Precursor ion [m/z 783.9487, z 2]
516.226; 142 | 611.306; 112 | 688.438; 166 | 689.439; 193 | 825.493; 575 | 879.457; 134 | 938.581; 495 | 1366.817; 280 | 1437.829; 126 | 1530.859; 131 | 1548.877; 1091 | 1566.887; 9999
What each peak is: b5 (516.226) | b6-H2O (611.306) | y5 (688.438) | y6 (825.493) | b8 (879.457) | y7 (938.581) | y11 (1366.817) | y12 (1437.829) | precursor (1566.887)
Interpretation: EASIDILHSIVK[hydroxyisobutyryl]R
Confidence: fair
Measured neutral mass: 1565.883 Da

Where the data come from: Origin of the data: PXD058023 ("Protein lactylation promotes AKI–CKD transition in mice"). Species of origin: Mus musculus. Recorded for this sample: material: kidney. The proteins underwent trypsin digestion. Instrument of acquisition: timsTOF Pro. Where isotope peaks gave a fragment's charge, it was converted to its singly charged m/z.